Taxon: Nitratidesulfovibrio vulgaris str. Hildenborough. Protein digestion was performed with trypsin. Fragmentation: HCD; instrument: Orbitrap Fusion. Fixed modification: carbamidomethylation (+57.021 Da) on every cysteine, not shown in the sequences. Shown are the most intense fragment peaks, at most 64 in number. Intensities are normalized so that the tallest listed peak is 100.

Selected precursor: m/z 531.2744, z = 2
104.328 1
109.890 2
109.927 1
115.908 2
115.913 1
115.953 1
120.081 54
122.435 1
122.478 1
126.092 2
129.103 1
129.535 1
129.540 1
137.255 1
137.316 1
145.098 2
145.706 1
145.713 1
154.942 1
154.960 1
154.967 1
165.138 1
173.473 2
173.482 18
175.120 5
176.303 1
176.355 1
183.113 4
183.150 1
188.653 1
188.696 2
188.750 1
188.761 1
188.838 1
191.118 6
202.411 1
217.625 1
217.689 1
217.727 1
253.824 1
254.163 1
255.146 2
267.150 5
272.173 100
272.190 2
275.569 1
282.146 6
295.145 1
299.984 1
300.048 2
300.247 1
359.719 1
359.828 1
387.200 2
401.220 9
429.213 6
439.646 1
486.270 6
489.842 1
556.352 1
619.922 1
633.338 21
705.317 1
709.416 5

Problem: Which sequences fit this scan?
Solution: (pyro)-QVAFFVDPR - 0.99

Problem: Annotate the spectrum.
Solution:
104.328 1 unassigned
109.890 2 unassigned
109.927 1 unassigned
115.908 2 unassigned
115.913 1 unassigned
115.953 1 unassigned
120.081 54 immonium F
122.435 1 unassigned
122.478 1 unassigned
126.092 2 unassigned
129.103 1 unassigned
129.535 1 unassigned
129.540 1 unassigned
137.255 1 unassigned
137.316 1 unassigned
145.098 2 unassigned
145.706 1 unassigned
145.713 1 unassigned
154.942 1 unassigned
154.960 1 unassigned
154.967 1 unassigned
165.138 1 unassigned
173.473 2 unassigned
173.482 18 unassigned
175.120 5 y(1)
176.303 1 unassigned
176.355 1 unassigned
183.113 4 a(2)
183.150 1 unassigned
188.653 1 unassigned
188.696 2 unassigned
188.750 1 unassigned
188.761 1 unassigned
188.838 1 unassigned
191.118 6 unassigned
202.411 1 unassigned
217.625 1 unassigned
217.689 1 unassigned
217.727 1 unassigned
253.824 1 unassigned
254.163 1 y(2)-H2O
255.146 2 y(2)-NH3
267.150 5 internal FF-CO
272.173 100 y(2)
272.190 2 unassigned
275.569 1 unassigned
282.146 6 b(3)
295.145 1 internal FF
299.984 1 unassigned
300.048 2 unassigned
300.247 1 unassigned
359.719 1 unassigned
359.828 1 unassigned
387.200 2 y(3)
401.220 9 a(4)
429.213 6 b(4)
439.646 1 unassigned
486.270 6 y(4)
489.842 1 unassigned
556.352 1 unassigned
619.922 1 unassigned
633.338 21 y(5)
705.317 1 unassigned
709.416 5 unassigned

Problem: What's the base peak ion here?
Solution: Peak at m/z 272.173, assigned y(2): the last 2 residues (PR), charge 1+.

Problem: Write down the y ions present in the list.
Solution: y1, y2, y3, y4 and y5.

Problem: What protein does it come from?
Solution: Large ribosomal subunit protein uL23 (rplW, Q72CH8), residues 25 to 33.